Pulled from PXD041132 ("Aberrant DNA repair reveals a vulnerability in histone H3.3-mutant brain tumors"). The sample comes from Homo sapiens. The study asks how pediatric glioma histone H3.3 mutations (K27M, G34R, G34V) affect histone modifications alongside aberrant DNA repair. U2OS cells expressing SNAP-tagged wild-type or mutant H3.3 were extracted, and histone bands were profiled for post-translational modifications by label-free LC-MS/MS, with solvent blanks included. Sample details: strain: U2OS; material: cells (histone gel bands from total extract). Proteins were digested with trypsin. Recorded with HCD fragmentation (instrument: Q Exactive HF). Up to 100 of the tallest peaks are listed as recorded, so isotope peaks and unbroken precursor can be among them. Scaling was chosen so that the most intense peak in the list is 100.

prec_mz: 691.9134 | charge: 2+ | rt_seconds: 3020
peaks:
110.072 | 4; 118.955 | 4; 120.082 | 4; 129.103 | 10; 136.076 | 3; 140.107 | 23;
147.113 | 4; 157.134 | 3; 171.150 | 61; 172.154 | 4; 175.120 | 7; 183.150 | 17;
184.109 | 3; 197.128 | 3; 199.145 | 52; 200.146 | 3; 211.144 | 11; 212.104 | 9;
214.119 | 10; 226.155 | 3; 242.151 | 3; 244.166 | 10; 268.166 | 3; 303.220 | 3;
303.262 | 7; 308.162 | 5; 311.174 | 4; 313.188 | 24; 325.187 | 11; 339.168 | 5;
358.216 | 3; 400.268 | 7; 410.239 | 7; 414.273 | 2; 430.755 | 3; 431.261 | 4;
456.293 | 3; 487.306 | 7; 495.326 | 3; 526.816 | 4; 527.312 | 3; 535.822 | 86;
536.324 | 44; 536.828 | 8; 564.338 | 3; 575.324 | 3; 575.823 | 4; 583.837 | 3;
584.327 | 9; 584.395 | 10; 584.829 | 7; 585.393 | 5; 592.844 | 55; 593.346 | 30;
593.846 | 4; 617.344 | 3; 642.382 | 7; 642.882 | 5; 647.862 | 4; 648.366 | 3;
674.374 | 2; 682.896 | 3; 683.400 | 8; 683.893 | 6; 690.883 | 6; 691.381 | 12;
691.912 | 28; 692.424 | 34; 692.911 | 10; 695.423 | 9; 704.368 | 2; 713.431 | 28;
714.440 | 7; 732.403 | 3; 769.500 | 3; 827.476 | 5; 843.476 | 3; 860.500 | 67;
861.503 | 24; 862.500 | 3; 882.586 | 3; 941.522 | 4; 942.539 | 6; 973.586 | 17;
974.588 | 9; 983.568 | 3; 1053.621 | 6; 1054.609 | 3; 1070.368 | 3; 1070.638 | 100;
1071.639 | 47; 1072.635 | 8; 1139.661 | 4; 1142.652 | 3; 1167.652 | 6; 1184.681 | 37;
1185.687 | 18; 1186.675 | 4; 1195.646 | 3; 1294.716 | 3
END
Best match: VVNPLFEK[Propionyl]RPK
Certainty: 0.90
Close rivals: none found
Chemical formula: C65H107N17O16; Calculated monoisotopic mass: 1381.8082 Da; Explained intensity: 81%; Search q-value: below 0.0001; Protein match: Large ribosomal subunit protein eL8 (RPL7A, P62424); Position in protein: 27-37; Taxon: Homo sapiens; Residues the ladder does not order: none
Peak identities: 147.113 [y(1)]; 244.166 [y(2)]; 400.268 [y(3)]; 584.395 [y(4)]; 713.431 [y(5)]; 860.500 [y(6)]; 430.755 [y(6)²⁺]; 973.586 [y(7)]; 1070.638 [y(8)]; 535.822 [y(8)²⁺]; 1184.681 [y(9)]; 592.844 [y(9)²⁺]; 642.382 [y(10)²⁺]; 199.145 [b(2)]; 313.188 [b(3)]; 410.239 [b(4)]; 1139.661 [b(9)]; 129.103 [y(1)-H2O]; 226.155 [y(2)-H2O]; 695.423 [y(5)-H2O]; 843.476 [y(6)-NH3]; 1053.621 [y(8)-NH3]; 526.816 [y(8)-H2O²⁺]; 1167.652 [y(9)-NH3]; 583.837 [y(9)-H2O²⁺]; 584.327 [y(9)-NH3²⁺]; 171.150 [a(2)]; 683.400 [p-NH3²⁺]; 691.912 [p²⁺]; 183.150 [int. PL-CO]; 184.109 [int. NP-CO]; 211.144 [int. PL]; 212.104 [int. NP]; 214.119 [int. VN]; 311.174 [int. VNP]; 325.187 [int. NPL]; 358.216 [int. PLF]; 617.344 [int. FEK[Propionyl]R]; 827.476 [int. PLFEK[Propionyl]R]; 120.082 [F immonium]; 172.154 [a(2) iso1]; 200.146 [b(2) iso1]; 536.324 [y(8)²⁺ iso1]; 536.828 [y(8)²⁺ iso2]; 584.829 [y(9)-NH3²⁺ iso1]; 585.393 [y(4) iso1]; 593.346 [y(9)²⁺ iso1]; 593.846 [y(9)²⁺ iso2]; 642.882 [y(10)²⁺ iso1]; 714.440 [y(5) iso1]; 861.503 [y(6) iso1]; 862.500 [y(6) iso2]; 974.588 [y(7) iso1]; 1071.639 [y(8) iso1]; 1072.635 [y(8) iso2]; 1185.687 [y(9) iso1]